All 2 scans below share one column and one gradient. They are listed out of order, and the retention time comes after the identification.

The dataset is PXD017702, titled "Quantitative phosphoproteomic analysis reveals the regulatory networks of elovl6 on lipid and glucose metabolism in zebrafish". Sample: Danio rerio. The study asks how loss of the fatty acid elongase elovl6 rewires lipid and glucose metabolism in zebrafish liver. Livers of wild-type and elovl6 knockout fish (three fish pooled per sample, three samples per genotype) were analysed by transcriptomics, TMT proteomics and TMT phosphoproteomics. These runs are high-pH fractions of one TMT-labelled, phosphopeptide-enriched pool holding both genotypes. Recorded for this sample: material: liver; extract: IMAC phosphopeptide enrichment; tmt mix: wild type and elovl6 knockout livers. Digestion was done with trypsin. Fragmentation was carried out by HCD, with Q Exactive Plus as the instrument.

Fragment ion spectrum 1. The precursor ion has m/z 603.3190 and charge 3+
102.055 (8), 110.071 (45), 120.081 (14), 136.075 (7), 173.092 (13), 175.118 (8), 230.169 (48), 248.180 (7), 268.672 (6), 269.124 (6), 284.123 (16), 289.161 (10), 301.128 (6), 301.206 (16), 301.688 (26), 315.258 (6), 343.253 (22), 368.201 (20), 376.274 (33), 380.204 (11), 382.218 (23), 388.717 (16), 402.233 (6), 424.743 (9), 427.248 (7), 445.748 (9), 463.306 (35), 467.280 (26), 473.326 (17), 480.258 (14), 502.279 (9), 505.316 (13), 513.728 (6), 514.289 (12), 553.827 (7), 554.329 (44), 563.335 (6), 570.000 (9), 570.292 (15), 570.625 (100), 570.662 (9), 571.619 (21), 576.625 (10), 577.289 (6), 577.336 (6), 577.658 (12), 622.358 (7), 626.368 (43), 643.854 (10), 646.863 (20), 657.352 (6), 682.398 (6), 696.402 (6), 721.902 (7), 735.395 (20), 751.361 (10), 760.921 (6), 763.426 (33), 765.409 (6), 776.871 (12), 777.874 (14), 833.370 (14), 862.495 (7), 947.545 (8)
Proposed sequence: (tmt)-APS(ph)PGNIVHYSK(tmt) [0.90]
Peak labels: y1 376.27, y2 463.31, y3 626.37, y4 763.43, y4++ 382.22, y5 862.50, b1 301.21, b6 833.37, b3-H3PO4 467.28, b6-H3PO4 735.40, b8-H3PO4 947.55, parent-H3PO4+++ 570.66, internal PGN 269.12, H immonium 110.07, Y immonium 136.08, intact tag 230.17
RT: 33.1 min

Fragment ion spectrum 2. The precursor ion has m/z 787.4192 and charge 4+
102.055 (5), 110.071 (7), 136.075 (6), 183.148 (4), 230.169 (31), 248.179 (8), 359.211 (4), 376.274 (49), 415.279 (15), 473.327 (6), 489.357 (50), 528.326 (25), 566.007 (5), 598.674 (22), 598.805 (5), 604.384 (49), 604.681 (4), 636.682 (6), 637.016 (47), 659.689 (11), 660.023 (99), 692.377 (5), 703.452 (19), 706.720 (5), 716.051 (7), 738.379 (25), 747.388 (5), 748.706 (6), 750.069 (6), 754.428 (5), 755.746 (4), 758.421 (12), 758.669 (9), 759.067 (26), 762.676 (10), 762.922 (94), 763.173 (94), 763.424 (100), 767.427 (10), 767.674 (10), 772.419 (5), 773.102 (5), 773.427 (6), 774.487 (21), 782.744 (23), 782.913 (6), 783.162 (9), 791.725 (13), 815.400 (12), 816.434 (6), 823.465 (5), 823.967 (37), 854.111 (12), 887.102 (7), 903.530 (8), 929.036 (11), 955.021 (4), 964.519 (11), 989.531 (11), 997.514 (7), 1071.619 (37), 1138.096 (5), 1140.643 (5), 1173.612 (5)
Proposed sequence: (tmt)-EIK(tmt)PEPLQREDDS(ph)PAEAVDIK(tmt) [0.99]
Peak labels: y1 376.27, y2 489.36, y3 604.38, y4 703.45, y5 774.49, y6 903.53, y8 1071.62, b1 359.21, b3++ 415.28, b5++ 528.33, b11+++ 598.67, b12++ 955.02, b12+++ 637.02, b15+++ 748.71, b16+++ 791.73, b17+++ 815.40, y9-H3PO4 1140.64, y16-H3PO4++ 997.51, b13-H3PO4++ 989.53, b16-H3PO4++ 1138.10, b17-H3PO4++ 1173.61, parent-H3PO4++++ 762.92, parent-H2O++++ 782.91, parent-NH3++++ 783.16, E immonium 102.06, intact tag 230.17, parent-H3PO4++++ isotope 763.17, parent-H3PO4++++ 2nd isotope 763.42
RT: 37.0 min